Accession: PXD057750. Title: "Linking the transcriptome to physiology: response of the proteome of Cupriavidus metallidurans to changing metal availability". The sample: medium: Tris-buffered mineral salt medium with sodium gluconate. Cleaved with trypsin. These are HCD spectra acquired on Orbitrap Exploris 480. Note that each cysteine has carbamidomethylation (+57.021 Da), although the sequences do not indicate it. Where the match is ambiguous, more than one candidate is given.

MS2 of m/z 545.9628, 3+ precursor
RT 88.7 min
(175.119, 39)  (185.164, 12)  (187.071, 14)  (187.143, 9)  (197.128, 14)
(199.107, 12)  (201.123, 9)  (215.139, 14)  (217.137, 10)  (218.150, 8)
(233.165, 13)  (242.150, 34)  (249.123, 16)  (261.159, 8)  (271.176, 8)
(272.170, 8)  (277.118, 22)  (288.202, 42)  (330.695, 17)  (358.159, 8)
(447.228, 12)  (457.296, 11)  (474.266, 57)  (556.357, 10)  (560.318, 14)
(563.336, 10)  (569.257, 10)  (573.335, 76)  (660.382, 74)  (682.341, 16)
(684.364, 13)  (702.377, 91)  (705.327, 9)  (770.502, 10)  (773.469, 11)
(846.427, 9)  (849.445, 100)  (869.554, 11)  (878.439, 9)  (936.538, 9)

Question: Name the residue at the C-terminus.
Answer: R = arginine.

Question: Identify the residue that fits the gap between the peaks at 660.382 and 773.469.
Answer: The peaks are 113.087 apart, matching leucine or isoleucine (L/I) with residue mass 113.084.

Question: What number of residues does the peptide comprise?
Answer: A total of 13 residues.

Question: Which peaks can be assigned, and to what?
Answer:
| m/z | ion |
|---|---|
| 175.119 | y1 |
| 272.170 | y2 |
| 330.695 | y5^2+ |
| 358.159 | internal LED |
| 563.336 | y4 |
| 569.257 | b5-H2O |
| 660.382 | y5 |
| 682.341 | b6-H2O |
| 773.469 | y6 |
| 936.538 | y7 |

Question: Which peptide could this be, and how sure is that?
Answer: QTLEDLYLPYKPR (confident)
Probable co-eluting peptide: AGLFEVGEIR, 2+, precursor 545.80. Ions: b3 242.150, y2 288.202, y4 474.266, y5 573.335, y6 702.377, y7 849.445